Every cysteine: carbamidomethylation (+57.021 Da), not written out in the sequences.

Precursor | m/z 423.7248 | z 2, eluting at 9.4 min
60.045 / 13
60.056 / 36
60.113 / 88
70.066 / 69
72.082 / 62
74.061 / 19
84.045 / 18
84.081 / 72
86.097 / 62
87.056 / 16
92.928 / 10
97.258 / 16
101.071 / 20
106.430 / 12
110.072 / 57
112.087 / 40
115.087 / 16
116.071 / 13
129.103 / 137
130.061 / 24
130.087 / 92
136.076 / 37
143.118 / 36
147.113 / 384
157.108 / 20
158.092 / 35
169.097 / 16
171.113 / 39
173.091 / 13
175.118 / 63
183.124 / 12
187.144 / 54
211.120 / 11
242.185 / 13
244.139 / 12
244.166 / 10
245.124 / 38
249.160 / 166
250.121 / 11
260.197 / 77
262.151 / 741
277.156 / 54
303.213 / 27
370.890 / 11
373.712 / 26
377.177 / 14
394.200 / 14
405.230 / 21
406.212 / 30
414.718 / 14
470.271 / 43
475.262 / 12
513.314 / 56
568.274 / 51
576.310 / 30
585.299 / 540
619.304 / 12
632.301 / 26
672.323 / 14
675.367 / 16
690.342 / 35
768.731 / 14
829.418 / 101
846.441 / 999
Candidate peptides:
  RAIEDSR: firm, 98%
Modified residues: none
Chemical formula: C33H59N13O13
Monoisotopic mass: 845.4355 Da
Error: -0.6 ppm
Share of listed intensity explained: 57%
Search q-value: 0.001
Order taken from the database: I3-E4
Fragment annotation:
60.045 / 13 = imm(S)
60.056 / 36 = none
60.113 / 88 = none
70.066 / 69 = none
72.082 / 62 = none
74.061 / 19 = none
84.045 / 18 = imm(E-H2O)
84.081 / 72 = none
86.097 / 62 = imm(L/I)
87.056 / 16 = none
92.928 / 10 = none
97.258 / 16 = none
101.071 / 20 = none
106.430 / 12 = none
110.072 / 57 = none
112.087 / 40 = imm(R-NH3)
115.087 / 16 = none
116.071 / 13 = none
129.103 / 137 = none
130.061 / 24 = none
130.087 / 92 = none
136.076 / 37 = none
143.118 / 36 = none
147.113 / 384 = none
157.108 / 20 = y(1)-H2O
158.092 / 35 = y(1)-NH3
169.097 / 16 = none
171.113 / 39 = none
173.091 / 13 = none
175.118 / 63 = y(1)
183.124 / 12 = none
187.144 / 54 = none
211.120 / 11 = b(2)-NH3
242.185 / 13 = none
244.139 / 12 = y(2)-H2O
244.166 / 10 = none
245.124 / 38 = y(2)-NH3
249.160 / 166 = none
250.121 / 11 = none
260.197 / 77 = none
262.151 / 741 = y(2)
277.156 / 54 = none
303.213 / 27 = none
370.890 / 11 = none
373.712 / 26 = none
377.177 / 14 = y(3)
394.200 / 14 = none
405.230 / 21 = none
406.212 / 30 = none
414.718 / 14 = p-H2O^2
470.271 / 43 = b(4)
475.262 / 12 = none
513.314 / 56 = none
568.274 / 51 = b(5)-NH3
576.310 / 30 = none
585.299 / 540 = b(5)
619.304 / 12 = y(5)
632.301 / 26 = none
672.323 / 14 = b(6)
675.367 / 16 = none
690.342 / 35 = y(6)
768.731 / 14 = none
829.418 / 101 = none
846.441 / 999 = p

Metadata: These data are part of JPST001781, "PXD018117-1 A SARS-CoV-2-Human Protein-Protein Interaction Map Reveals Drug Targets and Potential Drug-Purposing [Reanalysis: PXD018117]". enzyme=trypsin. MS instrument: Q Exactive Plus.